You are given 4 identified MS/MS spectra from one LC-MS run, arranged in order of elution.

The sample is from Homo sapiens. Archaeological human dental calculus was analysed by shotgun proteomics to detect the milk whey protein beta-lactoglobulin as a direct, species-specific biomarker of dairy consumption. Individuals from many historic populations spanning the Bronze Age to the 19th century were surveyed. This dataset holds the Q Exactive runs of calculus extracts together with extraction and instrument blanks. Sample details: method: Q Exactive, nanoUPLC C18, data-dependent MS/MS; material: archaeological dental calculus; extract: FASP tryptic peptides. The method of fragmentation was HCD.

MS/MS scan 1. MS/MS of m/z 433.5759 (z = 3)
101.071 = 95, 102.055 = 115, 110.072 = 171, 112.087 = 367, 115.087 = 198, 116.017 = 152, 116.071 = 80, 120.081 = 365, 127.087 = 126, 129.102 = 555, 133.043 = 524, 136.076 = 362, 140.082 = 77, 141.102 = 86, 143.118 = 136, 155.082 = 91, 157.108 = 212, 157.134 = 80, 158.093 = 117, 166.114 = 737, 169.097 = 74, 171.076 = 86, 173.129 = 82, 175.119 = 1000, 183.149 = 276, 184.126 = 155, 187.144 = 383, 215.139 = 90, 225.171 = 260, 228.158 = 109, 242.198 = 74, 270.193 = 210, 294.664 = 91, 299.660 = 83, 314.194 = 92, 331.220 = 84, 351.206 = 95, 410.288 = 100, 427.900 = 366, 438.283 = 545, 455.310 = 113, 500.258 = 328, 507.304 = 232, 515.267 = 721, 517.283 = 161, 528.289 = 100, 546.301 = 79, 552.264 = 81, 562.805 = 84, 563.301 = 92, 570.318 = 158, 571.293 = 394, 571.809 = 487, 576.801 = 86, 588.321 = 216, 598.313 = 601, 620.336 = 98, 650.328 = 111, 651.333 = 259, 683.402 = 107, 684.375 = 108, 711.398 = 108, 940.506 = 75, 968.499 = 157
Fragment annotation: 175.119 is y1 +R | 331.220 is y2 +R | 166.114 is y2++ | 517.283 is y4 +GE | 588.321 is y5 +A | 294.664 is y5++ | 351.206 is y6++ +I | 515.267 is y9++ +PAC[+57.0215] | 571.809 is y10++ +I | 270.193 is b2 +RI | 184.126 is b3++ +P | 438.283 is b4 +A | 598.313 is b5 +C[+57.0215] | 299.660 is b5++ | 711.398 is b6 +I | 968.499 is b9 +AGE | 562.805 is b10++ +R | 157.108 is y1-H2O | 158.093 is y1-NH3 | 314.194 is y2-NH3 | 500.258 is y4-NH3 | 571.293 is y5-NH3 | 683.402 is y6-H2O | 684.375 is y6-NH3 | 563.301 is y10-NH3++ | 127.087 is b2-NH3++ | 242.198 is a2 | 410.288 is a4 | 570.318 is a5 | 940.506 is a9 | 427.900 is p-NH3+++ | 141.102 is int PA-CO | 169.097 is int PA | 102.055 is immonium E | 112.087 is immonium R-NH3 | 133.043 is immonium C(cam)
Candidate peptides:
* RIPAC[+57.0215]IAGERR: 99%
Modifications: carbamidomethylation on C5
Elemental formula: C53H95N21O15S
Bond coverage: 9 of 10

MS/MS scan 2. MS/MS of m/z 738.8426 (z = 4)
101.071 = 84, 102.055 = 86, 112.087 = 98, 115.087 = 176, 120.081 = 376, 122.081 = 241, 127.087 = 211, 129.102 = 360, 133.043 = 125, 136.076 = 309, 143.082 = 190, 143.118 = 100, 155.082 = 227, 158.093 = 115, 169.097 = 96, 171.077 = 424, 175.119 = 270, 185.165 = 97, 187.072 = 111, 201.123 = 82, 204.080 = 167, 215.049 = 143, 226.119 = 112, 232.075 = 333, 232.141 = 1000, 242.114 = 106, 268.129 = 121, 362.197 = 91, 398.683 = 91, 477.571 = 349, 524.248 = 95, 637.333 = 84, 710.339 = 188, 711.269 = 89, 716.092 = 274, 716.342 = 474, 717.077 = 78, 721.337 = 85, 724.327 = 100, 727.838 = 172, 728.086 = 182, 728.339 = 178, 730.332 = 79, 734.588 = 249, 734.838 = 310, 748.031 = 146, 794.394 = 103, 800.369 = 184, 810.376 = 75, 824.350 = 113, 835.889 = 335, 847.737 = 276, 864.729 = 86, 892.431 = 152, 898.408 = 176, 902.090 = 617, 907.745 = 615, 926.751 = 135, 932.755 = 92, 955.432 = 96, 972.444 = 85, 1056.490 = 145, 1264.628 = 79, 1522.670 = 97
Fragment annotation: 175.119 is y1 +R | 232.141 is y2 +G | 524.248 is y4 +YQ[+0.9840] | 637.333 is y5 +I | 898.408 is y7 +TC[+57.0215] | 955.432 is y8 +G | 477.571 is y11+++ +RRY | 710.339 is y18+++ | 748.031 is y19+++ +I | 232.075 is b2 +AC[+57.0215] | 711.269 is b5 +YC[+57.0215]R | 824.350 is b6 +I | 1522.670 is b13 | 810.376 is b20+++ | 864.729 is b21+++ +Y | 907.745 is b22+++ +Q[+0.9840] | 926.751 is b23+++ +G | 158.093 is y1-NH3 | 800.369 is y13-NH3++ | 835.889 is y14-NH3++ | 892.431 is y15-NH3++ | 972.444 is y16-NH3++ | 1056.490 is y18-NH3++ | 204.080 is a2 | 734.588 is p-NH3++++ | 169.097 is int PA | 187.072 is int GE | 102.055 is immonium E | 112.087 is immonium R-NH3 | 133.043 is immonium C(cam) | 136.076 is immonium Y | 734.838 is p-NH3++++ isotope
Candidate peptides:
* AC[+57.0215]YC[+57.0215]RIPAC[+57.0215]IAGERRYGTC[+57.0215]IYQ[+0.9840]GR: 90%
Modifications: carbamidomethylation on C2, carbamidomethylation on C4, carbamidomethylation on C9, carbamidomethylation on C19 and deamidation on Q22
Elemental formula: C123H194N40O37S4
Bond coverage: 11 of 23

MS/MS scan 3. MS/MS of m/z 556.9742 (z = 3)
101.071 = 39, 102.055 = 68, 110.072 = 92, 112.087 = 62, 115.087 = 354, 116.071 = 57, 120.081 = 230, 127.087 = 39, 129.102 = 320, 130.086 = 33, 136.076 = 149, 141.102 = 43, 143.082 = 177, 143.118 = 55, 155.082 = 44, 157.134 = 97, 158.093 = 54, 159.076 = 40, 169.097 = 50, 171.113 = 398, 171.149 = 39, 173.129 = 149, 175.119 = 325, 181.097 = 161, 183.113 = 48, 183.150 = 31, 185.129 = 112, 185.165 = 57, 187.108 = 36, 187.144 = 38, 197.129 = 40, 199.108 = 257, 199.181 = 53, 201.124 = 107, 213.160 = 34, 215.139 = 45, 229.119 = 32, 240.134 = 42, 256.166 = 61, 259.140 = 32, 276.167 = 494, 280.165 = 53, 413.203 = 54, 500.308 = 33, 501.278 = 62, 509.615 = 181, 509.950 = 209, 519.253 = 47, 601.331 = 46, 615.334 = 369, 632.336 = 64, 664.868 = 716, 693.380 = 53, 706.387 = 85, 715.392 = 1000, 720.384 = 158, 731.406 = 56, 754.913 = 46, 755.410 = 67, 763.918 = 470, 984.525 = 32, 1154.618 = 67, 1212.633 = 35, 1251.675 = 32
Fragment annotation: 175.119 is y1 +R | 276.167 is y2 +T | 519.253 is y4 +NE | 632.336 is y5 +L | 731.406 is y6 +V | 501.278 is y8++ +NR | 615.334 is y10++ +DL | 664.868 is y11++ +V | 715.392 is y12++ +T | 763.918 is y13++ +P | 509.615 is y13+++ | 143.082 is b2 +AA | 240.134 is b3 +P | 158.093 is y1-NH3 | 259.140 is y2-NH3 | 984.525 is y8-NH3 | 1212.633 is y10-NH3 | 706.387 is y12-H2O++ | 754.913 is y13-H2O++ | 755.410 is y13-NH3++ | 115.087 is a2 | 141.102 is int AP-CO | 169.097 is int AP | 171.113 is int PT-CO | 173.129 is int TV-CO | 181.097 is int PT-H2O | 183.113 is int TV-H2O | 185.165 is int VL-CO | 199.108 is int PT | 201.124 is int TV | 213.160 is int VL | 229.119 is int DL | 413.203 is int PTVD | 102.055 is immonium E | 112.087 is immonium R-NH3 | 509.950 is y13+++ isotope
Candidate peptides:
* AAPTVDLNRVLNETR: 99%
Modifications: none
Elemental formula: C70H121N23O24
Bond coverage: 10 of 14

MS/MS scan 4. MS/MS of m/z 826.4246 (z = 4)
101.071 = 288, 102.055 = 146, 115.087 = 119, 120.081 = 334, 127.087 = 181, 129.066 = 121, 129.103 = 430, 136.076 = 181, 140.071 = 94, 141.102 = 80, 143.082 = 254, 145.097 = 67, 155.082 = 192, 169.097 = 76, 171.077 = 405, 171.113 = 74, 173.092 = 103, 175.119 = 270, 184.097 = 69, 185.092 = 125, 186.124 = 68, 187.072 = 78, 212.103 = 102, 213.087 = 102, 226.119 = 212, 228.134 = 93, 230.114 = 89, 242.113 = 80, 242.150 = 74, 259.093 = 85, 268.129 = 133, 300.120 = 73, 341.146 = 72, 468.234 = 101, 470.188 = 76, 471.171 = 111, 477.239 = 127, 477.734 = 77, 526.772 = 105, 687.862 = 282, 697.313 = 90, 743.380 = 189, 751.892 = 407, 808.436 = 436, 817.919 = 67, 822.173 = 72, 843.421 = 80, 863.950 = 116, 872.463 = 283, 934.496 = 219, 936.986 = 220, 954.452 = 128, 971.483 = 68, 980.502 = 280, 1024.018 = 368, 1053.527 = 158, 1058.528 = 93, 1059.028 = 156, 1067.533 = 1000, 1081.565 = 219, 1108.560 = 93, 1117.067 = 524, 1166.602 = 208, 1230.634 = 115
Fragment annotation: 175.119 is y1 +R | 687.862 is y11++ | 751.892 is y12++ +Q | 808.436 is y13++ +L | 872.463 is y14++ +Q | 936.986 is y15++ +E | 980.502 is y16++ +S | 1024.018 is y17++ +S | 1067.533 is y18++ +S | 1117.067 is y19++ +V | 1166.602 is y20++ +V | 1230.634 is y21++ +Q | 230.114 is b2 +QT | 843.421 is b7 | 971.483 is b8 +Q | 743.380 is y12-NH3++ | 863.950 is y14-NH3++ | 1058.528 is y18-H2O++ | 1059.028 is y18-NH3++ | 1108.560 is y19-NH3++ | 212.103 is b2-H2O | 213.087 is b2-NH3 | 341.146 is b3-H2O | 470.188 is b4-H2O | 471.171 is b4-NH3 | 697.313 is b6-H2O | 954.452 is b8-NH3 | 477.239 is b8-H2O++ | 477.734 is b8-NH3++ | 1053.527 is b9-NH3 | 526.772 is b9-H2O++ | 101.071 is a1 | 822.173 is p-NH3++++ | 228.134 is int LN | 242.150 is int QL | 259.093 is int EE | 102.055 is immonium E
Candidate peptides:
* QTEELNKQVVSSSEQLQSC[+57.0215]QAEIIELRR: 90%
Modifications: carbamidomethylation on C19
Elemental formula: C136H232N42O51S
Bond coverage: 13 of 27